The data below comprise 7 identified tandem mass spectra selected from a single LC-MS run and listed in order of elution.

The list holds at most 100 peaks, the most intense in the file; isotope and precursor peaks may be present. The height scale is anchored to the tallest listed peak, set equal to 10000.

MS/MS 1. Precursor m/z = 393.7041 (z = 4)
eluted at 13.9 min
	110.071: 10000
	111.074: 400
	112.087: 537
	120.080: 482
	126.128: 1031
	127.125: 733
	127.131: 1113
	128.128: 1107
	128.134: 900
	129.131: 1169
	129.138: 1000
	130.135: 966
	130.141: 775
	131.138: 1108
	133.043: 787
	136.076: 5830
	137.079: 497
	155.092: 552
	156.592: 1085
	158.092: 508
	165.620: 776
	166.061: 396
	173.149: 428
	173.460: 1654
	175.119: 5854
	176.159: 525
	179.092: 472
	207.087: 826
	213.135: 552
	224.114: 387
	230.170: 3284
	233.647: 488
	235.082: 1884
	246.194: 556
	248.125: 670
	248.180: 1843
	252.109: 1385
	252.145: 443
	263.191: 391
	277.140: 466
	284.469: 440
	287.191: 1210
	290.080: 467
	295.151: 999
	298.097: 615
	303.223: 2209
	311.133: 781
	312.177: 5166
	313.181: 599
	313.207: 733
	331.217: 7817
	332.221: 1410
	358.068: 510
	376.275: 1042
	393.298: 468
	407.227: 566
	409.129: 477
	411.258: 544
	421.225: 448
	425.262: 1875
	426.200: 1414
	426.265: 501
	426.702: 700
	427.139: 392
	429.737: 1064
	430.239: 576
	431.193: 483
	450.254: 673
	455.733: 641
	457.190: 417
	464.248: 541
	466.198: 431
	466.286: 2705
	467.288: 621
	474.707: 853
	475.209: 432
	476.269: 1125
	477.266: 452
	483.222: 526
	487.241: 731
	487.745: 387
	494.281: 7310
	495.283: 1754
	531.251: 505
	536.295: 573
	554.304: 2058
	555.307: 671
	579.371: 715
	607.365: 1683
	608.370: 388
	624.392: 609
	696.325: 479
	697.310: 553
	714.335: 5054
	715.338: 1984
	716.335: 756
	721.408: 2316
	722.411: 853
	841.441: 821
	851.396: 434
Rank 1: (tmt)-TYLNHC(cam)ELHR
Estimated probability: 0.99
Modified residues: a TMT 6/10/11-plex tag on the N-terminus and carbamidomethylation on C6; Calculated mass: 1570.7877 Da; Precursor error: -0.3 ppm
Assignments: 110.071 -> Imm-H, 111.074 -> Imm-H isotope, 112.087 -> Imm-R-NH3, 126.128 -> reporter, 127.125 -> reporter, 127.131 -> reporter, 128.128 -> reporter, 128.134 -> reporter, 129.131 -> reporter, 129.138 -> reporter, 130.135 -> reporter, 130.141 -> reporter, 131.138 -> reporter, 133.043 -> Imm-C(cam), 136.076 -> Imm-Y, 137.079 -> Imm-Y isotope, 156.592 -> y2++, 158.092 -> y1-NH3, 175.119 -> y1, 213.135 -> y3++, 224.114 -> internal NH-CO, 230.170 -> cleaved tag, 252.109 -> internal NH, 284.469 -> y6+++, 290.080 -> internal C(cam)E, 295.151 -> y2-NH3, 298.097 -> internal HC(cam), 303.223 -> a1, 312.177 -> y2, 313.181 -> y2 isotope, 331.217 -> b1, 332.221 -> b1 isotope, 409.129 -> internal HC(cam)E-H2O, 421.225 -> b5-NH3++, 425.262 -> y3, 426.200 -> y6++, 426.265 -> y3 isotope, 426.702 -> y6++ isotope, 427.139 -> internal HC(cam)E, 429.737 -> b5++, 430.239 -> b5++ isotope, 466.286 -> a2, 467.288 -> a2 isotope, 474.707 -> y7-NH3++, 475.209 -> y7-NH3++ isotope, 476.269 -> b2-H2O, 483.222 -> y7++, 494.281 -> b2, 495.283 -> b2 isotope, 531.251 -> y8-NH3++, 536.295 -> y4-H2O, 554.304 -> y4, 555.307 -> y4 isotope, 579.371 -> a3, 607.365 -> b3, 608.370 -> b3 isotope, 696.325 -> y5-H2O, 697.310 -> y5-NH3, 714.335 -> y5, 715.338 -> y5 isotope, 716.335 -> y5 2nd isotope, 721.408 -> b4, 722.411 -> b4 isotope, 841.441 -> b5-NH3, 851.396 -> y6

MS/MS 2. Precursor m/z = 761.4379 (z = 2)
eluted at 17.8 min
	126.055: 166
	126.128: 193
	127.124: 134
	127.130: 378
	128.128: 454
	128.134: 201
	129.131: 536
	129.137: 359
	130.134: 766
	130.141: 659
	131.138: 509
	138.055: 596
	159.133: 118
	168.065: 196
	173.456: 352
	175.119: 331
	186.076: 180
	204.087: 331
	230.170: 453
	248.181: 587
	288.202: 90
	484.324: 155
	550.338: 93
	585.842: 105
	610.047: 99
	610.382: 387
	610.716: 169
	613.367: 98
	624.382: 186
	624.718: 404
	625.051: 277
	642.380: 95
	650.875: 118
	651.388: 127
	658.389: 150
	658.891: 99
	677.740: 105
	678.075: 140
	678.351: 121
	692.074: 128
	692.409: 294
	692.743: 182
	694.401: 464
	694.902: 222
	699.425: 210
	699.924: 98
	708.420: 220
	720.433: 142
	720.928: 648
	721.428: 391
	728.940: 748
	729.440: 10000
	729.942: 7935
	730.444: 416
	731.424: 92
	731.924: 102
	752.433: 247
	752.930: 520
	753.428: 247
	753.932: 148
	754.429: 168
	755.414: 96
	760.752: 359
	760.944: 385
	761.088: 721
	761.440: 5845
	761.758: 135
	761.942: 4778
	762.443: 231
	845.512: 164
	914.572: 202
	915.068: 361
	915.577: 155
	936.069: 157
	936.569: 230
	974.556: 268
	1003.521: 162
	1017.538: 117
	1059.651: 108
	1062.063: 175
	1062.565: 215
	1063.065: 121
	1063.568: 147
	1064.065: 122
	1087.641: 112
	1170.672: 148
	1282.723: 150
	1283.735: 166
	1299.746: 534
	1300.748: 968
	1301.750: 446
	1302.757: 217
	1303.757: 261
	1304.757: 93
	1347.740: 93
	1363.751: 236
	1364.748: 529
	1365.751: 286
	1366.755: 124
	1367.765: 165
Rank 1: (tmt)-EK(tmt)EELM(ox)LR
Estimated probability: 0.90
Modified residues: a TMT 6/10/11-plex tag on the N-terminus, a TMT 6/10/11-plex tag on K2 and oxidation on M6; Calculated mass: 1520.8638 Da; Precursor error: -1.7 ppm
Assignments: 126.128 -> reporter, 127.124 -> reporter, 127.130 -> reporter, 128.128 -> reporter, 128.134 -> reporter, 129.131 -> reporter, 129.137 -> reporter, 130.134 -> reporter, 130.141 -> reporter, 131.138 -> reporter, 175.119 -> y1, 230.170 -> cleaved tag, 288.202 -> y2, 484.324 -> y4-CH4SO, 613.367 -> y5-CH4SO, 729.440 -> p-CH4SO++, 729.942 -> p-CH4SO++ isotope, 730.444 -> p-CH4SO++ 2nd isotope, 752.433 -> p-H2O++, 752.930 -> p-NH3++, 753.428 -> p-NH3++ isotope, 753.932 -> p-NH3++ 2nd isotope, 754.429 -> p-NH3++ 3rd isotope, 761.440 -> p++, 761.942 -> p++ isotope, 762.443 -> p++ 2nd isotope, 845.512 -> b3, 974.556 -> b4, 1059.651 -> a5, 1087.641 -> b5, 1170.672 -> b6-CH4SO, 1347.740 -> b7

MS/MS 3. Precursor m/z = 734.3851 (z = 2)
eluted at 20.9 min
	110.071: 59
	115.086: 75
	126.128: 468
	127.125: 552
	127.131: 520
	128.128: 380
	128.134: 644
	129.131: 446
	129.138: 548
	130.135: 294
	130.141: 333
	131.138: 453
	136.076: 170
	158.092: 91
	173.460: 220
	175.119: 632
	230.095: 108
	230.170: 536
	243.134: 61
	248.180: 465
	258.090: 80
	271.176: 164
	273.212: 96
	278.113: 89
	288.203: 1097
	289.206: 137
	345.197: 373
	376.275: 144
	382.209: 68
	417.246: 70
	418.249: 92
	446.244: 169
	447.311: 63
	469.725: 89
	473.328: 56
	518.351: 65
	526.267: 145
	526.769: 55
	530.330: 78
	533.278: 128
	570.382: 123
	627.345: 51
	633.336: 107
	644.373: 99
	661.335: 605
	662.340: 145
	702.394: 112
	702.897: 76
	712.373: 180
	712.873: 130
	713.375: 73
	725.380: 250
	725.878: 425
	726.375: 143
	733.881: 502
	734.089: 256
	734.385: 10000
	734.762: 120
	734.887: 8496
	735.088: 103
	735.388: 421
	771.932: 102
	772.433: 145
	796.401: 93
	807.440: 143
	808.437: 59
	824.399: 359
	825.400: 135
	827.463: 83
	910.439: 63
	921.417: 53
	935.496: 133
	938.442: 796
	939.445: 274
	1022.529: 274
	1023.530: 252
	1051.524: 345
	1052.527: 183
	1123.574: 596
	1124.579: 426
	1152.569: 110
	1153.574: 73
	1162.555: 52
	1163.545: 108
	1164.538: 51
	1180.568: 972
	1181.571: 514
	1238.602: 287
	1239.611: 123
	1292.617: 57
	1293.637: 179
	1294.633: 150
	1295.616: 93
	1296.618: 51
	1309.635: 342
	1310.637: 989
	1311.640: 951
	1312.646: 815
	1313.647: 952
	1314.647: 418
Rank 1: (tmt)-DTSQYNLEIR
Estimated probability: 0.99
Modified residues: a TMT 6/10/11-plex tag on the N-terminus; Calculated mass: 1466.7568 Da; Precursor error: -0.8 ppm
Assignments: 126.128 -> reporter, 127.125 -> reporter, 127.131 -> reporter, 128.128 -> reporter, 128.134 -> reporter, 129.131 -> reporter, 129.138 -> reporter, 130.135 -> reporter, 130.141 -> reporter, 131.138 -> reporter, 136.076 -> Imm-Y, 158.092 -> y1-NH3, 175.119 -> y1, 230.170 -> cleaved tag, 243.134 -> internal LE, 271.176 -> y2-NH3, 278.113 -> internal YN, 288.203 -> y2, 289.206 -> y2 isotope, 345.197 -> b1, 417.246 -> y3, 418.249 -> a2, 446.244 -> b2, 530.330 -> y4, 533.278 -> b3, 627.345 -> y5-NH3, 633.336 -> a4, 644.373 -> y5, 661.335 -> b4, 662.340 -> b4 isotope, 725.380 -> p-H2O++, 725.878 -> p-NH3++, 726.375 -> p-NH3++ isotope, 734.385 -> p++, 734.887 -> p++ isotope, 735.388 -> p++ 2nd isotope, 796.401 -> a5, 807.440 -> y6, 808.437 -> y6 isotope, 824.399 -> b5, 825.400 -> b5 isotope, 921.417 -> b6-NH3, 935.496 -> y7, 938.442 -> b6, 939.445 -> b6 isotope, 1022.529 -> y8, 1023.530 -> a7, 1051.524 -> b7, 1052.527 -> b7 isotope, 1123.574 -> y9, 1124.579 -> y9 isotope, 1152.569 -> a8, 1153.574 -> a8 isotope, 1162.555 -> b8-H2O, 1163.545 -> b8-NH3, 1164.538 -> b8-NH3 isotope, 1180.568 -> b8, 1181.571 -> b8 isotope

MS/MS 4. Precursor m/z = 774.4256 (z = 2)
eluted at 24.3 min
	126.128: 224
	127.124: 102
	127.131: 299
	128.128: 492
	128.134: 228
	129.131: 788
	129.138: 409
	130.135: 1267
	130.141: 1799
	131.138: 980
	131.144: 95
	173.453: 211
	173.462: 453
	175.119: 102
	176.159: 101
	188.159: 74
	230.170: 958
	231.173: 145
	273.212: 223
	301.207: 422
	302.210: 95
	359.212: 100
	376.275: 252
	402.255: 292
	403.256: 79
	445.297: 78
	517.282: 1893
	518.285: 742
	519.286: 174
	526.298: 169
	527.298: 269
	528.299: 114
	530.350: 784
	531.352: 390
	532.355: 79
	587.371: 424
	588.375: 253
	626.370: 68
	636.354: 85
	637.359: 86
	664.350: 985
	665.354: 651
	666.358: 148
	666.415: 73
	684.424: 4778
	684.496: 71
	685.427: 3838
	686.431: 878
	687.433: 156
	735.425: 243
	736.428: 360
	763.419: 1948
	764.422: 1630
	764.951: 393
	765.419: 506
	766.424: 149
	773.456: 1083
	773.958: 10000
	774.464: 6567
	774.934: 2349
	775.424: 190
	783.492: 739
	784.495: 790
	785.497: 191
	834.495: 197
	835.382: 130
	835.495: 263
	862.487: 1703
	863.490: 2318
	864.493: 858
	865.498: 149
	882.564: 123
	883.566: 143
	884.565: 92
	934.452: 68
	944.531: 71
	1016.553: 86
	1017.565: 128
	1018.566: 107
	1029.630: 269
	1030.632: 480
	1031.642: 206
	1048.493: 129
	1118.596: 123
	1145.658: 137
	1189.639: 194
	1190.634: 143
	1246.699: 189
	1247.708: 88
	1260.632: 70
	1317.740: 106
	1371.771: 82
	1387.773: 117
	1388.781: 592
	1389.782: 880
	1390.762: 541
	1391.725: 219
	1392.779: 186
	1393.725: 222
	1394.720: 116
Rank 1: (tmt)-EASSC(cam)AVNLVLR
Estimated probability: 0.90
Modified residues: a TMT 6/10/11-plex tag on the N-terminus and carbamidomethylation on C5; Calculated mass: 1546.8340 Da; Precursor error: +1.7 ppm
Assignments: 126.128 -> reporter, 127.124 -> reporter, 127.131 -> reporter, 128.128 -> reporter, 128.134 -> reporter, 129.131 -> reporter, 129.138 -> reporter, 130.135 -> reporter, 130.141 -> reporter, 131.138 -> reporter, 131.144 -> reporter, 175.119 -> y1, 230.170 -> cleaved tag, 231.173 -> cleaved tag isotope, 359.212 -> b1, 402.255 -> a2, 403.256 -> a2 isotope, 517.282 -> b3, 518.285 -> b3 isotope, 519.286 -> b3 2nd isotope, 784.495 -> y7, 785.497 -> y7 isotope, 835.382 -> b6, 934.452 -> b7, 944.531 -> y8, 1048.493 -> b8, 1118.596 -> y10, 1189.639 -> y11, 1190.634 -> y11 isotope, 1260.632 -> b10
Further peaks fit a co-eluting peptide: (tmt)-ATDFVVPGPGK(tmt) (2+, m/z 773.46): 376.275 -> y1, 530.350 -> y3, 587.371 -> y4, 664.350 -> b4, 684.424 -> y5, 763.419 -> b5, 783.492 -> y6, 862.487 -> b6, 882.564 -> y7, 1016.553 -> b8, 1029.630 -> y8

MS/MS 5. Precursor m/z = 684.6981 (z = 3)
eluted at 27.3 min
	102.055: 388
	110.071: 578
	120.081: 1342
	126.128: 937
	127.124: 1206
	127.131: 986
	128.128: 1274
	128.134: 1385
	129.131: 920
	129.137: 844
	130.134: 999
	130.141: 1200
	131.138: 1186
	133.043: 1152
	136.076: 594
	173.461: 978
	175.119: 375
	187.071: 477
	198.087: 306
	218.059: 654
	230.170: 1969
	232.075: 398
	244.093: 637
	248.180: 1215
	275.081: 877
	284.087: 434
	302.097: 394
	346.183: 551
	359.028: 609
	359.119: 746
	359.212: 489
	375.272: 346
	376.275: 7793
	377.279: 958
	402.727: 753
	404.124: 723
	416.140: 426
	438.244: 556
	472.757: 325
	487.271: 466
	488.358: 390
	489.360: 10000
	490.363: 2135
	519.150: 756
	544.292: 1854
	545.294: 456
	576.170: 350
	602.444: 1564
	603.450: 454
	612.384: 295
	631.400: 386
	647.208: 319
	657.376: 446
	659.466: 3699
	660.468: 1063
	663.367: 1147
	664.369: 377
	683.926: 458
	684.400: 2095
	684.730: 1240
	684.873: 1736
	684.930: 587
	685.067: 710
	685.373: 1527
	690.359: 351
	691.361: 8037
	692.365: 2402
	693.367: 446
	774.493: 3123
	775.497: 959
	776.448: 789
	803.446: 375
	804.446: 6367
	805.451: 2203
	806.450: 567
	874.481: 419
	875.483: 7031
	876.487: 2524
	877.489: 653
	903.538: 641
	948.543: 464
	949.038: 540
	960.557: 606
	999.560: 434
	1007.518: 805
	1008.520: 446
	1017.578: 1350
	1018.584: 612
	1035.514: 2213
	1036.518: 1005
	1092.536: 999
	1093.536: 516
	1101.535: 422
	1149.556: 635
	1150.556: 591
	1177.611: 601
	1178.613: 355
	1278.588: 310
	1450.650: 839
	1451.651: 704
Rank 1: (tmt)-EQGFIAC(cam)GGEDGLLK(tmt)
Estimated probability: 0.99
Modified residues: a TMT 6/10/11-plex tag on the N-terminus, carbamidomethylation on C7 and a TMT 6/10/11-plex tag on K15; Calculated mass: 2051.0763 Da; Precursor error: -1.9 ppm
Assignments: 102.055 -> Imm-E, 120.081 -> Imm-F, 126.128 -> reporter, 127.124 -> reporter, 127.131 -> reporter, 128.128 -> reporter, 128.134 -> reporter, 129.131 -> reporter, 129.137 -> reporter, 130.134 -> reporter, 130.141 -> reporter, 131.138 -> reporter, 133.043 -> Imm-C(cam), 187.071 -> internal GE, 218.059 -> internal C(cam)G, 230.170 -> cleaved tag, 232.075 -> internal AC(cam), 244.093 -> internal GGE, 275.081 -> internal C(cam)GG, 284.087 -> internal GED-H2O, 302.097 -> internal GED, 359.119 -> internal GGED, 359.212 -> b1, 376.275 -> y1, 377.279 -> y1 isotope, 404.124 -> internal C(cam)GGE, 487.271 -> b2, 489.360 -> y2, 490.363 -> y2 isotope, 544.292 -> b3, 545.294 -> b3 isotope, 602.444 -> y3, 603.450 -> y3 isotope, 659.466 -> y4, 660.468 -> y4 isotope, 663.367 -> a4, 664.369 -> a4 isotope, 691.361 -> b4, 692.365 -> b4 isotope, 693.367 -> b4 2nd isotope, 774.493 -> y5, 775.497 -> y5 isotope, 776.448 -> a5, 804.446 -> b5, 805.451 -> b5 isotope, 806.450 -> b5 2nd isotope, 875.483 -> b6, 876.487 -> b6 isotope, 877.489 -> b6 2nd isotope, 903.538 -> y6, 960.557 -> y7, 999.560 -> y8-H2O, 1007.518 -> a7, 1008.520 -> a7 isotope, 1017.578 -> y8, 1018.584 -> y8 isotope, 1035.514 -> b7, 1036.518 -> b7 isotope, 1092.536 -> b8, 1093.536 -> b8 isotope, 1149.556 -> b9, 1150.556 -> b9 isotope, 1177.611 -> y9, 1178.613 -> y9 isotope, 1278.588 -> b10, 1450.650 -> b12, 1451.651 -> b12 isotope

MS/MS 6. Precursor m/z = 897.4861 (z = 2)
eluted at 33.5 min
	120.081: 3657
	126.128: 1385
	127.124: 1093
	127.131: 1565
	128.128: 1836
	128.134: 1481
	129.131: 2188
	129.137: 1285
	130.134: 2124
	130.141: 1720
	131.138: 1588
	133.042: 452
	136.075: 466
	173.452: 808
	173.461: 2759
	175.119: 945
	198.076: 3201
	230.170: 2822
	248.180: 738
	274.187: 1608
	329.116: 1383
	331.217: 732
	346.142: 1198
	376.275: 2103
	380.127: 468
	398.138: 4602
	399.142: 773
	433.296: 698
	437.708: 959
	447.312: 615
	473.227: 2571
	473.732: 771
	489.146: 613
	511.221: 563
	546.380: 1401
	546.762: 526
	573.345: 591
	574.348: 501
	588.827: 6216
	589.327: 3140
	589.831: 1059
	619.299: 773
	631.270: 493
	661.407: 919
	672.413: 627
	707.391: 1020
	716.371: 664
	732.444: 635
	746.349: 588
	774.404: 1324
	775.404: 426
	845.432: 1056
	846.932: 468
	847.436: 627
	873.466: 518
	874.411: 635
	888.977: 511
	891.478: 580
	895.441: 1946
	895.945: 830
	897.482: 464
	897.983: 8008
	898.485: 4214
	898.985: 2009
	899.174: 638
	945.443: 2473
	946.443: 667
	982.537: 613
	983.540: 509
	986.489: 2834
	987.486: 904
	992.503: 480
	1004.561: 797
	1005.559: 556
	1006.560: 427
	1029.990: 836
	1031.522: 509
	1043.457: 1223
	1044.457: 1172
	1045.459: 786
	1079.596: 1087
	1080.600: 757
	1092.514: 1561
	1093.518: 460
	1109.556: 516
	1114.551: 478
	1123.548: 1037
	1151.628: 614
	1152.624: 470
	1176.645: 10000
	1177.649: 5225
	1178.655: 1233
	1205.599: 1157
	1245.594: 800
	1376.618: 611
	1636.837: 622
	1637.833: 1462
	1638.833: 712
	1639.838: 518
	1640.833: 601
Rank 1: (tmt)-TIEVFC(cam)EYFK(tmt)
Estimated probability: 0.90
Modified residues: a TMT 6/10/11-plex tag on the N-terminus, carbamidomethylation on C6 and a TMT 6/10/11-plex tag on K10; Calculated mass: 1792.9475 Da; Precursor error: +5.6 ppm
Assignments: 120.081 -> Imm-F, 126.128 -> reporter, 127.124 -> reporter, 127.131 -> reporter, 128.128 -> reporter, 128.134 -> reporter, 129.131 -> reporter, 129.137 -> reporter, 130.134 -> reporter, 130.141 -> reporter, 131.138 -> reporter, 133.042 -> Imm-C(cam), 136.075 -> Imm-Y, 230.170 -> cleaved tag, 331.217 -> b1, 376.275 -> y1, 573.345 -> b3, 672.413 -> b4, 888.977 -> p-NH3++, 897.482 -> p++

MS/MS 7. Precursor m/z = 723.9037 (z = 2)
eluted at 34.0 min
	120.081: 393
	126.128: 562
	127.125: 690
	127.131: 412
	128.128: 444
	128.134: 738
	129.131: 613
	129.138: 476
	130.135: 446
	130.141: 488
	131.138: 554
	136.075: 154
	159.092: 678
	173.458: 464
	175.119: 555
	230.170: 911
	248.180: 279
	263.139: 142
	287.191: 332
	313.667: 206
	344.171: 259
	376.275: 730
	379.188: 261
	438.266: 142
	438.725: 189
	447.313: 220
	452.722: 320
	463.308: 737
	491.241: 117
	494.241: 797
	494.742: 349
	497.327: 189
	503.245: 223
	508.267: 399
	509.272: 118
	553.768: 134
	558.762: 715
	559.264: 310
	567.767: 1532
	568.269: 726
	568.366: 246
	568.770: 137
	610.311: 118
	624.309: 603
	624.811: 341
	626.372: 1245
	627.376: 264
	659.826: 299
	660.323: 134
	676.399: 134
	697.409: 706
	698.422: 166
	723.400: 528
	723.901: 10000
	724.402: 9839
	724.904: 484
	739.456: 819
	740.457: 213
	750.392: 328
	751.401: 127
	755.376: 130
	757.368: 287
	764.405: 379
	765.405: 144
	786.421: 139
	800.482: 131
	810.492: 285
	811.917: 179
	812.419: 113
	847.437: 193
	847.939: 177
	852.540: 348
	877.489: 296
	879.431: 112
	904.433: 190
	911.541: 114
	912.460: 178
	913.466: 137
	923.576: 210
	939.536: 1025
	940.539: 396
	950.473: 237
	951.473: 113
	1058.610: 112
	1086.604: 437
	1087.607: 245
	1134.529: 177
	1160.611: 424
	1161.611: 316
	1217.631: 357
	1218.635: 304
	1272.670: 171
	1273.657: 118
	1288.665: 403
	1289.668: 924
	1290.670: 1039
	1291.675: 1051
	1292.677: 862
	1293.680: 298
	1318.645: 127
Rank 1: (tmt)-GPLAEIEFWR
Estimated probability: 0.99
Modified residues: a TMT 6/10/11-plex tag on the N-terminus; Calculated mass: 1445.7870 Da; Precursor error: +4.0 ppm
Assignments: 120.081 -> Imm-F, 126.128 -> reporter, 127.125 -> reporter, 127.131 -> reporter, 128.128 -> reporter, 128.134 -> reporter, 129.131 -> reporter, 129.138 -> reporter, 130.135 -> reporter, 130.141 -> reporter, 131.138 -> reporter, 159.092 -> Imm-W, 175.119 -> y1, 230.170 -> cleaved tag, 287.191 -> b1, 344.171 -> y2-NH3, 491.241 -> y3-NH3, 497.327 -> b3, 508.267 -> y3, 509.272 -> y3 isotope, 568.366 -> b4, 697.409 -> b5, 723.901 -> p++, 724.402 -> p++ isotope, 724.904 -> p++ 2nd isotope, 750.392 -> y5, 751.401 -> y5 isotope, 810.492 -> b6, 879.431 -> y6, 911.541 -> a7, 939.536 -> b7, 940.539 -> b7 isotope, 950.473 -> y7, 951.473 -> y7 isotope, 1058.610 -> a8, 1086.604 -> b8, 1087.607 -> b8 isotope, 1160.611 -> y9, 1161.611 -> y9 isotope

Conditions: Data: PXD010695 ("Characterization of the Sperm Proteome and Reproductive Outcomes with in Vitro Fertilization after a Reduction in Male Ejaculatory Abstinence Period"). Species sampled: Homo sapiens. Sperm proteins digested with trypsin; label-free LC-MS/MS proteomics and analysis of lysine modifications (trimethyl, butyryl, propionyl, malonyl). Recorded for this sample: material: sperm from semen; clinical group: normal. Cleaved with trypsin. Run on Orbitrap Fusion, fragmented with HCD.